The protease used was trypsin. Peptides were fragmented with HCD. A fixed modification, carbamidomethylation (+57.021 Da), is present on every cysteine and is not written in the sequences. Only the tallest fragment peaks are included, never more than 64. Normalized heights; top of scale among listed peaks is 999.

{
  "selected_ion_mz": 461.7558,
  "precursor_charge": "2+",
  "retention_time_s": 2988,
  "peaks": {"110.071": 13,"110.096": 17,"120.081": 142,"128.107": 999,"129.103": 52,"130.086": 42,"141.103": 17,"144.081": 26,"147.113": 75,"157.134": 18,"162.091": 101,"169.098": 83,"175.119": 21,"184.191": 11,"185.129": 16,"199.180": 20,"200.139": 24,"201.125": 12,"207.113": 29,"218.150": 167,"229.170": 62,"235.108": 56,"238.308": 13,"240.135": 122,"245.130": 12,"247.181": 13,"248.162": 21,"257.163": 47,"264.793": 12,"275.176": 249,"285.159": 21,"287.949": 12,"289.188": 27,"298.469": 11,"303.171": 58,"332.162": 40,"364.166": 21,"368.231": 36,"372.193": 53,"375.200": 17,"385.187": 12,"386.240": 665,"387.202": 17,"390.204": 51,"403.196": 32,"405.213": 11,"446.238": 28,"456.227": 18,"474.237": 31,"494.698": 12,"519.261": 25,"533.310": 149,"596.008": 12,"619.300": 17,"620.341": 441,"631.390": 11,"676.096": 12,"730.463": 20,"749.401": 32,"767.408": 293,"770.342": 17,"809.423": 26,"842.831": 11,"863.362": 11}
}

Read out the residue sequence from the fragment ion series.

The precursor's neutral mass is 921.497 Da, given m/z 461.7558 and charge 2+.

y ions in order from the C-terminus, measured from water plus a proton (19.018):
y1 147.113: +128.095 = K
y2 218.150: +71.037 = A
y3 289.188: +71.038 = A
y4 386.240: +97.052 = P
y5 533.310: +147.070 = F
y6 620.341: +87.031 = S
y7 767.408: +147.067 = F
Gap from the last y ion to MH+: 155.10 = L/I with the terminal +42.01

The b-ion series, read from the N-terminus, with a start of 1.007 (one proton):
b(n) 303.171: +302.164 = residues left unassigned
b(n) 390.204: +87.033 = S

Peptide: [Acetyl]-LFSFPAAK | calculated mass: 921.496 Da. The masses do not tell L from I, so that choice is not read from the ladders.

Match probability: 99%
Ion assignments:
* 147.113 = y1
* 218.150 = y2
* 289.188 = y3
* 386.240 = y4
* 533.310 = y5
* 620.341 = y6
* 767.408 = y7
* 303.171 = b2
* 390.204 = b3
* 129.103 = y1-H2O
* 130.086 = y1-NH3
* 200.139 = y2-H2O
* 201.125 = y2-NH3
* 368.231 = y4-H2O
* 749.401 = y7-H2O
* 375.200 = y7-H2O^2+
* 285.159 = b2-H2O
* 372.193 = b3-H2O
* 519.261 = b4-H2O
* 128.107 = a1
* 275.176 = a2
* 141.103 = PA-CO internal
* 169.098 = PA internal
* 207.113 = FS-CO internal
* 235.108 = FS internal
* 240.135 = PAA internal
* 245.130 = FP internal
* 332.162 = SFP internal
* 387.202 = FPAA internal
* 403.196 = SFPA internal
* 120.081 = imm F